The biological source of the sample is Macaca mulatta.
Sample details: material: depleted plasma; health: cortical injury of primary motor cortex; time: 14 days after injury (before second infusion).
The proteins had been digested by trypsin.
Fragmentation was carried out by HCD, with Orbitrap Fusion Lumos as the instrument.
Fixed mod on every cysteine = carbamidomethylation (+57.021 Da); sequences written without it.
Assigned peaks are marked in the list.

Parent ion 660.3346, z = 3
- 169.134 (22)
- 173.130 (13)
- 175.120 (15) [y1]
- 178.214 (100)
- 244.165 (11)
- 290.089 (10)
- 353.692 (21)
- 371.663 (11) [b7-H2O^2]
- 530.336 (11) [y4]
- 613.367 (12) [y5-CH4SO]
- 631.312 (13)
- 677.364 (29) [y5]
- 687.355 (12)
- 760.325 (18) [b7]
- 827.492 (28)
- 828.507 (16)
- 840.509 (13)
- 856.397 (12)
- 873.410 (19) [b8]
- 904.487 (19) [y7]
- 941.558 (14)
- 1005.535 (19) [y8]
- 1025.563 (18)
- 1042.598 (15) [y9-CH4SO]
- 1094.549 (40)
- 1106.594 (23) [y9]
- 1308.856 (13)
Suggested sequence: NNKDSNSLTTNIM[Oxidation]EILR
Estimated probability: 90%
Other contenders: none in contention
Modified residues: oxidation on M13 | Precursor mass error: +1.5 ppm | Explained intensity: 35% | Backbone bonds with an ion: 7 of 16 | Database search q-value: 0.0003 | Neutral mass: 1977.982 Da | Order taken from the database: N1-S7, N11-I12, E14-L16